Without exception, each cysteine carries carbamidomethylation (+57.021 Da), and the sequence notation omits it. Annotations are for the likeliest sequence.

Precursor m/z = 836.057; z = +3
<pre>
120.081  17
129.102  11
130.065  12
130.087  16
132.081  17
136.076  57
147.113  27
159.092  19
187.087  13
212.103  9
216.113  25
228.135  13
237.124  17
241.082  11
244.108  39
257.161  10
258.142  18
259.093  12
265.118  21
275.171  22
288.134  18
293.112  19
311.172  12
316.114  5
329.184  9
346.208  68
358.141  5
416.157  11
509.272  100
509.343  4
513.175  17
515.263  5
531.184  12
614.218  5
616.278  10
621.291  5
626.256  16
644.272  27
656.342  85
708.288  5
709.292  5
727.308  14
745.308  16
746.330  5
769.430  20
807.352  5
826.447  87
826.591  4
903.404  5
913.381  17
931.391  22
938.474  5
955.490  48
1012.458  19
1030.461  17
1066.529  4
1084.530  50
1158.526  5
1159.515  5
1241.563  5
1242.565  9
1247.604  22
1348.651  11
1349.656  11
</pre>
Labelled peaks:
- immonium F, 120.081
- y_1-H2O, 129.102
- y_1-NH3, 130.087
- immonium Y, 136.076
- y_1, 147.113
- immonium W, 159.092
- a_2, 216.113
- VQ internal, 228.135
- TY-CO internal, 237.124
- EE-H2O internal, 241.082
- b_2, 244.108
- y_2-H2O, 257.161
- y_2-NH3, 258.142
- EE internal, 259.093
- TY internal, 265.118
- y_2, 275.171
- TW internal, 288.134
- YE internal, 293.112
- EEG internal, 316.114
- y_3-NH3, 329.184
- y_3, 346.208
- b_4, 416.157
- y_4, 509.272
- b_5-H2O, 513.175
- TWVQ internal, 515.263
- b_5, 531.184
- a_6, 616.278
- b_6-H2O, 626.256
- b_6, 644.272
- y_5, 656.342
- b_7-H2O, 727.308
- b_7, 745.308
- y_6, 769.430
- y_7, 826.447
- a_8, 903.404
- b_8-H2O, 913.381
- b_8, 931.391
- y_8-NH3, 938.474
- y_8, 955.490
- b_9-H2O, 1012.458
- b_9, 1030.461
- y_9-H2O, 1066.529
- y_9, 1084.530
- b_10, 1158.526
- b_11-H2O, 1241.563
- y_10, 1247.604
- y_11, 1348.651
- y_11 M+1, 1349.656
Best candidate: GWGDDITWVQTYEEGLFYAQK (confidence 0.99)
Modified residues: none
Molecular formula: C117H160N26O36
Matched intensity: 90%
Protein: Anterior gradient protein 3 (AGR3, Q8TD06)
Residues: 37-57
Species: Homo sapiens
Precursor neutral mass: 2505.149 Da
Order not shown by the fragments: G1-W2, G3-D4

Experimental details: Taxonomy: Homo sapiens. Peptides were produced with trypsin as the protease. Fragmentation was carried out by HCD.